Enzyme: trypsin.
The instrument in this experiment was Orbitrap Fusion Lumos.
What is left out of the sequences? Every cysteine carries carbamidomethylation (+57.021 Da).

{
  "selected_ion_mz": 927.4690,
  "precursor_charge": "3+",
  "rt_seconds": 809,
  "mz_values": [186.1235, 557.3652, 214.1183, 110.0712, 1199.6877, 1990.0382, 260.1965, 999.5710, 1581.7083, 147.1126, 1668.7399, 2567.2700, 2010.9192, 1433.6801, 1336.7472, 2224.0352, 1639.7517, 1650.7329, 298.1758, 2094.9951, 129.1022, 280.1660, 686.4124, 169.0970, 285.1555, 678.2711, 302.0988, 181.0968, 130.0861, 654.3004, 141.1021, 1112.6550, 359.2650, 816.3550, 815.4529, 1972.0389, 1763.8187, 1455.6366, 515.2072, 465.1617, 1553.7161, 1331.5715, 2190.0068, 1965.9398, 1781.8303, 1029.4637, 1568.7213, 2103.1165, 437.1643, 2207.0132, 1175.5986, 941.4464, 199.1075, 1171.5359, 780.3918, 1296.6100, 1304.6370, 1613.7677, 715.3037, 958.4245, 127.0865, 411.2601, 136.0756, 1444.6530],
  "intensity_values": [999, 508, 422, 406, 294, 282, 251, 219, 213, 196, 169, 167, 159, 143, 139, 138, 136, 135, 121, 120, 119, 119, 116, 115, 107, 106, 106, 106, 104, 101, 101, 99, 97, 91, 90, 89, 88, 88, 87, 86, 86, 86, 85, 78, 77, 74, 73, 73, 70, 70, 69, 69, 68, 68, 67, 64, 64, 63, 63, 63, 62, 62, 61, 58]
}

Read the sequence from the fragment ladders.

The uncharged mass of the precursor at m/z 927.4690 (3+) is 2779.385 Da.

y series from the C-terminal end, starting value H2O + H+ (19.018):
y1 147.1126: +128.0948 = K
y2 260.1965: +113.0839 = L/I
y3 359.2650: +99.0685 = V
y5 557.3652: +198.1002 = possibly P + T
y6 686.4124: +129.0472 = E
y7 815.4529: +129.0405 = E
y9 999.5710: +184.1181 = possibly A + L/I
y10 1112.6550: +113.0840 = L/I
y11 1199.6877: +87.0327 = S
y12 1336.7472: +137.0595 = H
y(n) 1990.0382: +653.2910 = an unresolved gap
y(n) 2103.1165: +113.0783 = L/I
y(n) 2567.2700: +464.1535 = an unresolved gap
Taking the last y ion from MH+ leaves 213.12 = possibly G + R, or N + V

b series (read from the N-terminus; start 1.007, a proton):
b2 214.1183: +213.1110 = possibly G + R, or N + V
b3 285.1555: +71.0372 = A
b5 515.2072: +230.0517 = a mass that would fit D + D
b6 678.2711: +163.0639 = Y
b(n) 1029.4637: +351.1926 = an unresolved gap
b(n) 1171.5359: +142.0722 = a mass that would fit A + A
b(n) 1331.5715: +160.0356 = C(+57.02)
b(n) 1444.6530: +113.0815 = L/I
b(n) 1581.7083: +137.0553 = H
b(n) 1668.7399: +87.0316 = S
b(n) 1781.8303: +113.0904 = L/I
b(n) 1965.9398: +184.1095 = possibly A + L/I
b(n) 2094.9951: +129.0553 = E
b(n) 2224.0352: +129.0401 = E

Between the cleavages of b 1029.4637 and y 1990.0382, by the precursor mass: 238.10 = possibly H + T

These steps get as far as <213.1110>A<230.0517>YL<238.10><142.0722>CLHSL<184.1095>EE<198.1002>VLK, leaving the gaps open. I and L are not distinguished.

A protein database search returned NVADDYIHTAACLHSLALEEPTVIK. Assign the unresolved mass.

NV weighs 213.111, for the gap of 213.1110.
DD weighs 230.054, for the gap of 230.0517.
HT weighs 238.107, for the gap of 238.10.
AA weighs 142.074, for the gap of 142.0722.
AL weighs 184.121, for the gap of 184.1095.
PT weighs 198.100, for the gap of 198.1002.
Whole peptide: calculated 2779.385 Da, measured 2779.385.

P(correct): 99%
Fragment assignments: [(186.12, "a2"), (557.37, "y5"), (214.12, "b2"), (110.07, "imm H"), (1199.69, "y11"), (1990.04, "y18"), (260.20, "y2"), (999.57, "y9"), (1581.71, "b14"), (147.11, "y1"), (1668.74, "b15"), (2567.27, "y23"), (1336.75, "y12"), (2224.04, "b20"), (1650.73, "b15-H2O"), (298.18, "int(PTV)"), (2095.00, "b19"), (129.10, "y1-H2O"), (280.17, "int(PTV-H2O)"), (686.41, "y6"), (285.16, "b3"), (678.27, "b6"), (302.10, "int(ADD)"), (181.10, "int(PT-H2O)"), (130.09, "y1-NH3"), (1112.66, "y10"), (359.27, "y3"), (815.45, "y7"), (1972.04, "y18-H2O"), (1763.82, "b16-H2O"), (515.21, "b5"), (465.16, "int(ADDY)"), (1553.72, "a14"), (1331.57, "b12"), (1965.94, "b18"), (1781.83, "b16"), (1029.46, "b9"), (2103.12, "y19"), (2207.01, "b20-NH3"), (199.11, "int(PT)"), (1171.54, "b11"), (411.26, "int(PTVI)"), (136.08, "imm Y"), (1444.65, "b13")]